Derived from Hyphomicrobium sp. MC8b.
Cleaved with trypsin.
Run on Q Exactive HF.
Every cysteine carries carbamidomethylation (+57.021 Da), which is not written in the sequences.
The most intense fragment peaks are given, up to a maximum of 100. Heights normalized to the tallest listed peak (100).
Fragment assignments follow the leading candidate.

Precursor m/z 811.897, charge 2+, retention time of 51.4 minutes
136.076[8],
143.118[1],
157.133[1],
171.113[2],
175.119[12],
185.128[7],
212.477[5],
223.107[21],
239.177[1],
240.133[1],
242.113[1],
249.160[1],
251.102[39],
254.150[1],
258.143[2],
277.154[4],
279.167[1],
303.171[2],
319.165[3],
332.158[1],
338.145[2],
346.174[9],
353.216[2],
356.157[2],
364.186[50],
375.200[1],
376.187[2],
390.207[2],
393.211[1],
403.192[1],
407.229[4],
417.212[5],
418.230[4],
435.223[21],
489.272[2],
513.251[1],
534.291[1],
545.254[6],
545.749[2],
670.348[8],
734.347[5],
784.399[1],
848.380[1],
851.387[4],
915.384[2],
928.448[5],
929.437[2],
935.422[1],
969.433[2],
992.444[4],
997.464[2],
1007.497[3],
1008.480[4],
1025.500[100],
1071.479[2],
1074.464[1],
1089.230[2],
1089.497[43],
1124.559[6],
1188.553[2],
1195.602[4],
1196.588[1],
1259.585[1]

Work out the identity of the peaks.
mz,ion
175.12,y1 +R
734.35,y6
935.42,y8 +SN
992.44,y9 +G
1089.50,y10 +P
545.25,y10^2
1188.55,y11 +V
251.10,b2 +SY
364.19,b3 +L
435.22,b4 +A
534.29,b5 +V
784.40,y7-CH4SO
928.45,y9-CH4SO
1025.50,y10-CH4SO
1071.48,y10-H2O
513.25,y10-CH4SO^2
1195.60,y12-CH4SO
346.17,b3-H2O
417.21,b4-H2O
670.35,b7-H2O
223.11,a2
407.23,a4
143.12,int. AV-CO
157.13,int. LA-CO
171.11,int. AV
185.13,int. LA
242.11,int. PGS
249.16,int. YL-CO
254.15,int. VPG
277.15,int. YL
356.16,int. PGSN
136.08,imm Y

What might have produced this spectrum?
SYLAVPGSNPSM[+15.9949]IDR
Est. probability: 99%

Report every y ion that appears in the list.
y1, y6, y8, y9, y10 and y11.

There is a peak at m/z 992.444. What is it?
m/z 992.444 is identified as y9, representing the last 9 residues (GSNPSMIDR), charge 1+.

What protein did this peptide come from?
Citryl-CoA lyase (HYPDE_38943, N0B8U3, Hyphomicrobium denitrificans), residues 16 to 30.

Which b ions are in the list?
b2, b3, b4 and b5.